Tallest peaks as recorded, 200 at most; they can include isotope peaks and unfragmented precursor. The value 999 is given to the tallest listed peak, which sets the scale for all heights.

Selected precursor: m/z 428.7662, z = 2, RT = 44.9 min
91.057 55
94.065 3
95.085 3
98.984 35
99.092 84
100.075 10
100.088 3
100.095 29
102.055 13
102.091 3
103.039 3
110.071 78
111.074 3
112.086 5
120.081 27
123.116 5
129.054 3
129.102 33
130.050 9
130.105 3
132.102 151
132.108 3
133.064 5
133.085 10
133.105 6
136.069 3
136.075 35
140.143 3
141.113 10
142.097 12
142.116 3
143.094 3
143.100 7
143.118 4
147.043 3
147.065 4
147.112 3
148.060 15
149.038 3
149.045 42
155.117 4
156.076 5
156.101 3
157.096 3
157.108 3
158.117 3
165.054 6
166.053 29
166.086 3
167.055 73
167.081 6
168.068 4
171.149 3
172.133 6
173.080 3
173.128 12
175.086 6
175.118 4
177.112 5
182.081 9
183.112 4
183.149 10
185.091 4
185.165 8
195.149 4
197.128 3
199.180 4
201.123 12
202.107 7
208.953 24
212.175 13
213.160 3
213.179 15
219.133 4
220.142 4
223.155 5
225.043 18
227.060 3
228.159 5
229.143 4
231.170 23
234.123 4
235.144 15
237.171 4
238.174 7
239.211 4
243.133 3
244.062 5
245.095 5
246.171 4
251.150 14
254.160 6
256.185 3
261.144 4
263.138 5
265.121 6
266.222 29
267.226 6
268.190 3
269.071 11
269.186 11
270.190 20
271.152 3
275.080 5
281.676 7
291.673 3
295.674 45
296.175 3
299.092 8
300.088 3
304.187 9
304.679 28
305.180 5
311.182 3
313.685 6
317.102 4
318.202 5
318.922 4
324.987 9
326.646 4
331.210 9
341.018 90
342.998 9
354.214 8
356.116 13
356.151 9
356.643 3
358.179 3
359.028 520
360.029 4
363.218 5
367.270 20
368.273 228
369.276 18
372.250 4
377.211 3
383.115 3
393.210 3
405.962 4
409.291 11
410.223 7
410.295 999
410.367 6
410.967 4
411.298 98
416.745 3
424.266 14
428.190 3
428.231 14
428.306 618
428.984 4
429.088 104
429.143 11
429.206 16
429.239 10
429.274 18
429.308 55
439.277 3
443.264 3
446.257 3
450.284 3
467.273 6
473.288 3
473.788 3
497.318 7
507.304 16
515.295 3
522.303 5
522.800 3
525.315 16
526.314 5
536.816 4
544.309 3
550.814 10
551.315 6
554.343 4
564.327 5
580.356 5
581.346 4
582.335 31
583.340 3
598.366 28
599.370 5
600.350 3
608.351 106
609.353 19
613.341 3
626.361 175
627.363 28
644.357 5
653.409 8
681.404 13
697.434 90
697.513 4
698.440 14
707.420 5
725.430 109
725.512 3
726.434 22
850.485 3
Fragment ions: imm. R-NH3 at 112.086 | y1 at 132.102 | y2-H2O at 213.160 | y2 at 231.170 | b2 at 254.160 | b6-H2O++ at 304.679 | b6-H2O++ isotope at 305.180 | b3 at 311.182 | b6++ at 313.685 | b7-H2O++ at 354.214 | b7++ at 363.218 | b4 at 424.266 | a5 at 497.318 | b5-H2O at 507.304 | b5 at 525.315 | b5 isotope at 526.314 | a6 at 598.366 | a6 isotope at 599.370 | b6-H2O at 608.351 | b6-H2O isotope at 609.353 | b6 at 626.361 | b6 isotope at 627.363 | a7 at 697.434 | a7 isotope at 698.440 | b7-H2O at 707.420 | b7 at 725.430 | b7 isotope at 726.434
Peptide matches:
  RPGLTTVL [98%]
Elemental formula: C38H69N11O11
Theoretical neutral mass: 855.5178 Da
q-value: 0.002
Species: Homo sapiens
Neutral mass: 855.518 Da
Order not fixed by the main ion series: R1-P2

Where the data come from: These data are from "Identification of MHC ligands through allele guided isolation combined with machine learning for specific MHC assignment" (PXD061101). The sample comes from Homo sapiens. Sample details: strain: LP-1; material: cell line MHC class I immunopeptides; extract: sequential acetonitrile elution (mix). These are peptides measured without any protease digest. Instrument used: Q Exactive. Fragmentation used: HCD.